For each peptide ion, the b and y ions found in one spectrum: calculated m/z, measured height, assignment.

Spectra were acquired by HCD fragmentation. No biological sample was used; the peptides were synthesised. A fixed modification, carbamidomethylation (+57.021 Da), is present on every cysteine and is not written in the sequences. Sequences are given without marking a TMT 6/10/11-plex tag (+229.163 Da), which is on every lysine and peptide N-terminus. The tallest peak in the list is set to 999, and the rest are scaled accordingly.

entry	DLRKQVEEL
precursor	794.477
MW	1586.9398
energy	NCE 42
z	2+
         M/Z    Abundance   annotation
--------------------------------------
     132.102           40           y1
     345.197          360           b1
     458.281           70           b2
     486.324          100         b4++
     550.353          160         b5++
     565.840          549         y7++
     599.887           60         b6++
     614.382          200           b3
     622.382          999         y8++
     664.409          210         b7++
     728.930           90         b8++
     974.572          130           y6
    1130.673           70           y7
    1243.757          210           y8
END

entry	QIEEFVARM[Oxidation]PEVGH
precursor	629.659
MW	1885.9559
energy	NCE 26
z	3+
         M/Z    Abundance   annotation
--------------------------------------
     120.081           77        Imm-F
     156.077          999           y1
     213.098          577           y2
     312.167          230           y3
     538.262          115           y5
     579.790          115        y10++
     600.355           77           b3
     601.840          115         b8++
     644.311           38        y11++
     675.358          154         b9++
     729.398          154           b4
     788.406          423        b11++
     837.940          461        b12++
     866.451          884        b13++
     876.466          115           b5
     912.436           38           y8
END

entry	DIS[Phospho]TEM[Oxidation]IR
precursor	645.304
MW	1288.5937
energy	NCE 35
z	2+
         M/Z    Abundance   annotation
--------------------------------------
     175.119          999           y1
     288.203          290           y2
     345.197          919           b1
     435.238          170           y3
     458.281          320           b2
     665.329          150           y5
     855.370           80           b5
END

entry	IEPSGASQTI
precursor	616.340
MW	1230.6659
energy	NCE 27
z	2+
         M/Z    Abundance   annotation
--------------------------------------
     132.102           61           y1
     233.150          756           y2
     343.254           37           b1
     361.208           73           y3
     448.240           49           y4
     472.297          244           b2
     519.277           61           y5
     656.382          171           b4
     713.403          414           b5
     760.384           49           y8
     784.440          999           b6
     871.472          512           b7
     999.531          707           b8
    1100.578           49           b9
END

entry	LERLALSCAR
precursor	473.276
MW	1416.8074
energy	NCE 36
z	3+
         M/Z    Abundance   annotation
--------------------------------------
     175.119          999           y1
     246.156          170           y2
     303.655           10         y5++
     314.703          290         b3++
     343.254          160           b1
     371.245           20         b4++
     406.187           90           y3
     406.763          100         b5++
     472.297          180           b2
     473.766          150         y8++
     493.219          490           y4
     506.821          210         b7++
     538.287           60         y9++
     606.303          400           y5
     622.355          260         b9++
     628.398           10           b3
     677.340          370           y6
     790.424          270           y7
    1172.666           10           b8
END

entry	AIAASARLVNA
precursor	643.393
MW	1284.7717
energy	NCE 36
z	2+
         M/Z    Abundance   annotation
--------------------------------------
     204.098           16           y2
     301.207           71           b1
     303.166            3           y3
     322.198            2         y6++
     414.291           35           b2
     435.772           35         b7++
     485.328           24           b3
     492.314           10         b8++
     541.848           17         b9++
     556.366           27           b4
     572.352            4           y5
     598.869           29        b10++
     643.389          999           y6
     714.435           10           b6
     730.421           11           y7
     801.458           19           y8
     872.495           38           y9
     985.579           31          y10
END

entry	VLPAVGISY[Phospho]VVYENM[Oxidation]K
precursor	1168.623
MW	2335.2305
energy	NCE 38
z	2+
         M/Z    Abundance   annotation
--------------------------------------
     329.239          999           b1
     376.276          210           y1
     442.323          939           b2
     523.311           30           y2
     539.375           40           b3
     610.413          260           b4
     637.354           60           y3
     709.481          160           b5
     766.397           20           y4
     879.586           70           b7
     929.460           60           y5
    1028.528           30           y6
    1127.597           20           y7
    1209.648           20           b9
    1308.717           30          b10
    1407.785           20          b11
    1457.658           10           y9
    1570.848           10          b12
    1627.764           10          y11
    1699.891           10          b13
    1813.934           10          b14
    1894.922           10          y14
END

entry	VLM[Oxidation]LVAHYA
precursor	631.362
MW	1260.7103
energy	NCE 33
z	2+
         M/Z    Abundance   annotation
--------------------------------------
     253.118          170           y2
     329.239          100           b1
     390.177          410           y3
     442.323           40           b2
     461.214          130           y4
     505.307          749         b7++
     586.839          210         b8++
     589.358          140           b3
     702.442          310           b4
     801.511          420           b5
     872.548          999           b6
END

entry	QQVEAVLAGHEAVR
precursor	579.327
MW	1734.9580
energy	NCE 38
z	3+
         M/Z    Abundance   annotation
--------------------------------------
     175.119          290           y1
     274.187           40           y2
     306.167          260         y5++
     334.677          190         y6++
     345.224          270           y3
     358.229          140           b1
     370.196          230         y7++
     426.738          100         y8++
     474.267          300           y4
     476.272           30         y9++
     486.287          679           b2
     585.356          430           b3
     611.326          160           y5
     668.347          609           y6
     696.378           20        b11++
     714.398          749           b4
     739.385          809           y7
     785.435          999           b5
     852.469          430           y8
     884.504          420           b6
     951.537           80           y9
     997.588           40           b7
    1022.574           60          y10
    1068.625           10           b8
    1125.646           20           b9
    1151.617           20          y11
END

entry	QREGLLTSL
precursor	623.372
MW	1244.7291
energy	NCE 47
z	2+
         M/Z    Abundance   annotation
--------------------------------------
     132.102          813           y1
     219.134          929           y2
     320.182           23           y3
     350.701          999         b4++
     358.229          581           b1
     407.243          627         b5++
     463.785          349         b6++
     514.330          186           b2
     557.825           46         b8++
     643.372           93           b3
     700.394          302           b4
     813.478          395           b5
     888.515           70           y8
     926.562           70           b6
END

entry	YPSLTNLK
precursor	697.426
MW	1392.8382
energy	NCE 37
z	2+
         M/Z    Abundance   annotation
--------------------------------------
     376.276          380           y1
     393.234          849           b1
     489.360          180           y2
     490.286           30           b2
     501.313           60         y7++
     577.318           90           b3
     603.403          210           y3
     690.402           90           b4
     704.450          260           y4
     791.450           80           b5
     817.534          110           y5
     904.567          130           y6
     905.493          130           b6
    1001.619          999           y7
    1018.577           60           b7
END

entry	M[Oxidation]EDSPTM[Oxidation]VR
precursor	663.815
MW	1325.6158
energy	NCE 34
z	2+
         M/Z    Abundance   annotation
--------------------------------------
     175.119          799           y1
     621.275          999           b3
     706.355          999           y6
     708.307          200           b4
END